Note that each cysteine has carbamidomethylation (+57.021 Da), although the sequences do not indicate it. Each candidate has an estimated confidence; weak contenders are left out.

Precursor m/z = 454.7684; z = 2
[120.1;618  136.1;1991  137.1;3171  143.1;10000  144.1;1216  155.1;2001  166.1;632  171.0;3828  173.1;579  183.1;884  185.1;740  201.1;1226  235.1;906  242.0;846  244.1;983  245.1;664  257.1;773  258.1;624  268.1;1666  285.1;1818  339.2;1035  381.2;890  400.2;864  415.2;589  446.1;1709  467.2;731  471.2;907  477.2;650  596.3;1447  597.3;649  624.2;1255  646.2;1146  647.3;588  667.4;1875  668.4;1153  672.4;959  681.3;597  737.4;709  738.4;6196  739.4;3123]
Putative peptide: AVAAEQALK[Label:13C(6)15N(2)] - confident, 99%
Modifications: a heavy SILAC label on K9; Elemental formula: C33[13C]6H69N9[15N]2O13; Theoretical neutral mass: 907.5218 Da; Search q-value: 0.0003; Protein match: Multifunctional tryptophan biosynthesis protein (TRP3, P00937); Protein positions: 288-296; Protein's organism: Saccharomyces cerevisiae
Labelled peaks:
m/z 137.1: y1-H2O+
m/z 143.1: a2+
m/z 155.1: y1+
m/z 171.0: b2+
m/z 242.0: b3+
m/z 268.1: y2+
m/z 339.2: y3+
m/z 467.2: y4+
m/z 596.3: y5+
m/z 597.3: y5+ 13C
m/z 624.2: b7-NH3+
m/z 667.4: y6+
m/z 737.4: b8-NH3+
m/z 738.4: y7+
m/z 739.4: y7+ 13C

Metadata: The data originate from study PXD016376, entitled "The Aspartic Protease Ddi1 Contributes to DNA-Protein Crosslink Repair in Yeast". Source organism: Saccharomyces cerevisiae. Enzymatic digestion was performed using trypsin. For these measurements the instrument was Orbitrap Fusion and fragmentation was done by HCD. Expect fragment mass errors of up to 0.5 m/z.